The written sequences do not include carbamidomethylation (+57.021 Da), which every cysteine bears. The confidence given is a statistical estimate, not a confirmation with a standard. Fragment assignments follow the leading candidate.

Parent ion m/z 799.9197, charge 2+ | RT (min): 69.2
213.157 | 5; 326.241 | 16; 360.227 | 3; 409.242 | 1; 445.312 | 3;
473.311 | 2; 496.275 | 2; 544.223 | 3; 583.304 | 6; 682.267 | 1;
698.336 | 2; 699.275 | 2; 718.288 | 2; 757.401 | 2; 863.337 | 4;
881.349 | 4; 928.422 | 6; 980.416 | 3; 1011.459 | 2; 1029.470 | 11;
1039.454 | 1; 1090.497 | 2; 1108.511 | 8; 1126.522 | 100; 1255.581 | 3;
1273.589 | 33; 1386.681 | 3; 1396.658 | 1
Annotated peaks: 409.242 is y3 +YVK, 496.275 is y4 +S, 583.304 is y5 +S, 698.336 is y6 +D, 928.422 is y8 +ET, 1029.470 is y9 +T, 1126.522 is y10 +P, 1273.589 is y11 +F, 1386.681 is y12 +L, 213.157 is b2 +VL, 326.241 is b3 +L, 473.311 is b4 +F, 1011.459 is y9-H2O, 1108.511 is y10-H2O, 1255.581 is y11-H2O, 445.312 is a4, 544.223 is int PTETD
Proposed peptides:
1) VLLFPTETDSSYVK [0.99]
Modifications: none | Precursor error: +0.6 ppm | Intensity explained: 89% | Bond coverage: 9 of 13 | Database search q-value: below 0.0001 | Stretches of unproven order: V1-L2, E7-T8, Y12-K14

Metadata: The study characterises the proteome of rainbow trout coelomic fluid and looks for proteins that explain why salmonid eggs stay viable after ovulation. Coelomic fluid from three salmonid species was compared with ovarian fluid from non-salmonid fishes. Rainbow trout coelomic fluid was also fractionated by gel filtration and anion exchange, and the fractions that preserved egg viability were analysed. The enzyme used for digestion was trypsin. Mass spectrometer used: timsTOF Pro.